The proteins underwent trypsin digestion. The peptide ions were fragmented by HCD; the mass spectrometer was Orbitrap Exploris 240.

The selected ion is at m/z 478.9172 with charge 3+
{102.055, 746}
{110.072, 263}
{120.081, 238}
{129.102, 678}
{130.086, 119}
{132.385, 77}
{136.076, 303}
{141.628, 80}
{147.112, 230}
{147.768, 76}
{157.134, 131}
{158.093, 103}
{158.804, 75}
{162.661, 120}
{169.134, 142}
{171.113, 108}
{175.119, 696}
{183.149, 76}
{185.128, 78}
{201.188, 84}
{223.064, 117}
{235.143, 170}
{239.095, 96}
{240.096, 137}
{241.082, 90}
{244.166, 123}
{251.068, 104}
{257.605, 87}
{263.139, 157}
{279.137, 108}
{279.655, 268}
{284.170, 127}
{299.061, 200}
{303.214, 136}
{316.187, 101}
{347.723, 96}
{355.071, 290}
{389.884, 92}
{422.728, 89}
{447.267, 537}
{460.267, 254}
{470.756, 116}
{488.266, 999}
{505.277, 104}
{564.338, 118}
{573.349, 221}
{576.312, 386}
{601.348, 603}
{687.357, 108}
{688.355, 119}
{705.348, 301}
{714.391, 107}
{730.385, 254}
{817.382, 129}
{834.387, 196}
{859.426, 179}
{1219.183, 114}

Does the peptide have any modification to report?
No, nothing to report.

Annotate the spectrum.
y1 175.119
y2 303.214
y4 447.267
y5 576.312
y6 705.348
y7 834.387
b4 488.266
b5 601.348
b6 730.385
b7 859.426
y1-NH3 158.093
y5-H2O 2+ 279.655
y7-NH3 817.382
a4 460.267
immonium E 102.055

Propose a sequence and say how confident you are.
RMSLIEEEGSKR
Chance of being right: 0.99
Close rivals: none found

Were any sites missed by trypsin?
The chain stayed uncut after R1 and K11, which makes 2.